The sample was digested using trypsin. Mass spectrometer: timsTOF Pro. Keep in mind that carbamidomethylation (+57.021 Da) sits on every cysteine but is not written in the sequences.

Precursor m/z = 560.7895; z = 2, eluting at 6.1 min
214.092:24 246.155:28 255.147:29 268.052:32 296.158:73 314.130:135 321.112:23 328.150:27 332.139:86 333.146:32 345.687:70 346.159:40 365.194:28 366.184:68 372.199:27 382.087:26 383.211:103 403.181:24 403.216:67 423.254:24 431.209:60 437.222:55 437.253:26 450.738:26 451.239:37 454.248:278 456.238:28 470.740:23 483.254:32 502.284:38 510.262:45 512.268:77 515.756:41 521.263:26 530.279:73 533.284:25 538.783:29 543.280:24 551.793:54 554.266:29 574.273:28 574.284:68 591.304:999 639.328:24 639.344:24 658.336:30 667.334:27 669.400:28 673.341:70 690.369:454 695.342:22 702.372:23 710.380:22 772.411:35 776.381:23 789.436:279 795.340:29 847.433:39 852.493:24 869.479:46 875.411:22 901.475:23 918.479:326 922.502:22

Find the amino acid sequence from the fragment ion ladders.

Taking the precursor at m/z 560.7895 with its charge of 2+, we get a neutral mass of 1119.564 Da.

Stepping through the y ions from the C-terminus, beginning from water plus a proton (19.018):
y2 246.155: +227.137 = a gap (could be A + R, or L/I + N, or Q + V, in either order)
y3 383.211: +137.056 = H
y4 454.248: +71.037 = A
y5 591.304: +137.056 = H
y6 690.369: +99.065 = V
y7 789.436: +99.067 = V
y8 918.479: +129.043 = E
Step from the final y ion to the whole peptide (MH+): 202.09 = a gap (could be A + M, or T + T, in either order)

The b series goes from the N-terminus, and its starting value is a proton (1.007):
b? 332.139: +331.132 = a gap (residues unknown)
b? 431.209: +99.070 = V
b? 530.279: +99.070 = V
b? 667.334: +137.055 = H
b? 875.411: +208.077 = a gap (could be A + H, in either order)
From the last b ion to the whole peptide (MH+ - H2O): 227.15 = a gap (could be A + R, or K + V, in either order)

Result: <202.09>EVVHAH<227.137>, incomplete where a mass is shown.

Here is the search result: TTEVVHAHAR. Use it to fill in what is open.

- TT: calculated 202.095, observed 202.09
- AR: calculated 227.138, observed 227.137
Calculated mass 1119.579 Da; observed 1119.564 Da.

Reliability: confident, 99%
Ion assignments: 246.155 y2+; 296.158 y5++; 314.130 b3-H2O+; 332.139 b3+; 345.687 y6++; 346.159 internal-HAH; 366.184 y3-NH3+; 383.211 y3+; 403.216 a4+; 431.209 b4+; 437.222 y4-NH3+; 450.738 y8-H2O++; 451.239 y8-NH3++; 454.248 y4+; 502.284 a5+; 510.262 y9++; 512.268 b5-H2O+; 530.279 b5+; 551.793 precursor-H2O++; 574.284 y5-NH3+; 591.304 y5+; 667.334 b6+; 673.341 y6-NH3+; 690.369 y6+; 772.411 y7-NH3+; 789.436 y7+; 847.433 a8+; 875.411 b8+; 918.479 y8+